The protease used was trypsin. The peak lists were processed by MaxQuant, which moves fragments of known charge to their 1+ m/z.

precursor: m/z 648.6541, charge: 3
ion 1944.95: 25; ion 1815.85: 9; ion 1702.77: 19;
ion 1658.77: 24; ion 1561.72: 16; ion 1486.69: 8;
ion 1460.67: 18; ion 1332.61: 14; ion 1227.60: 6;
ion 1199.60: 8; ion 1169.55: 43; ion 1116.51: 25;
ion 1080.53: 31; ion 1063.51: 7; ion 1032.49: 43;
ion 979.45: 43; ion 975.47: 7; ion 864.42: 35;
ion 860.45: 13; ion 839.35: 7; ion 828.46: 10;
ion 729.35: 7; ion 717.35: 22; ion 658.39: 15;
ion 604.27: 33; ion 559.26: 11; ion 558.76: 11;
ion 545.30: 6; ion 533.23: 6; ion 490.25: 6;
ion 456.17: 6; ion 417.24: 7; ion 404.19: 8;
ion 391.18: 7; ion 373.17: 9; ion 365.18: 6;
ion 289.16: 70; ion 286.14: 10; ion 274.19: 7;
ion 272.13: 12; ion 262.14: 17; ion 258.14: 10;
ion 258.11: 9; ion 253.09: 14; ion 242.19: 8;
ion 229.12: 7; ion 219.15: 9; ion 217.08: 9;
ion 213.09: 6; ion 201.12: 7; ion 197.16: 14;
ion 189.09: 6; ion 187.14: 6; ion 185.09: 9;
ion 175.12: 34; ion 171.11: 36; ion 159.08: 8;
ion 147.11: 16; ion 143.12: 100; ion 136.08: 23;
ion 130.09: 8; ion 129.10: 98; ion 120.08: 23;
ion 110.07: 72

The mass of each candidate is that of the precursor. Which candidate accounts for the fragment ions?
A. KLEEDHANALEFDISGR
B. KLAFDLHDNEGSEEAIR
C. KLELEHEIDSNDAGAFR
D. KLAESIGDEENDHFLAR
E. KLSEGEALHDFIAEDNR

Select E (KLSEGEALHDFIAEDNR).

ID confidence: secure, 99%
Annotated peaks: 110.07 -> imm. H; 120.08 -> imm. F; 175.12 -> y1; 189.09 -> SE-CO internal; 201.12 -> LS internal; 217.08 -> SE internal; 242.19 -> b2; 253.09 -> HD internal; 258.11 -> GEA internal; 258.14 -> b5(2+); 272.13 -> y2-NH3; 289.16 -> y2; 404.19 -> y3; 533.23 -> y4; 558.76 -> y9(2+); 559.26 -> y9(2+)+i; 604.27 -> y5; 717.35 -> y6; 864.42 -> y7; 979.45 -> y8; 1063.51 -> b10-NH3; 1080.53 -> b10; 1116.51 -> y9; 1199.60 -> a11; 1227.60 -> b11; 1486.69 -> y13; 1702.77 -> y15; 1815.85 -> y16